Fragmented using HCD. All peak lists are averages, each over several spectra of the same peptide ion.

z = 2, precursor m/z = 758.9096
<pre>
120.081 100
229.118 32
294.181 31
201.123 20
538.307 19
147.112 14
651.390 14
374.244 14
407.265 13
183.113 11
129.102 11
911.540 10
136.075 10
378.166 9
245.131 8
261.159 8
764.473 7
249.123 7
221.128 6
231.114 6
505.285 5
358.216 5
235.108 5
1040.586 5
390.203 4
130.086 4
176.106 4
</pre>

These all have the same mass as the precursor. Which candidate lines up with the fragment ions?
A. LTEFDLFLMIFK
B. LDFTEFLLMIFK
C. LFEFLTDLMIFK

B, that is, LDFTEFLLMIFK. Number of matched b and y ions: 6 for A, 9 for B and 7 for C.

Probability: 0.99
Fragment ions: 120.081 = immonium F, 129.102 = y1-H2O, 130.086 = y1-NH3, 147.112 = y1, 201.123 = a2, 221.128 = int(FT-CO), 229.118 = b2, 231.114 = int(FT-H2O), 245.131 = int(LM), 249.123 = int(FT), 261.159 = int(FL), 294.181 = y2, 358.216 = int(LLM), 374.244 = int(FLL), 378.166 = int(FTE), 390.203 = int(EFL), 407.265 = y3, 505.285 = int(FLLM), 538.307 = y4, 651.390 = y5, 764.473 = y6, 911.540 = y7, 1040.586 = y8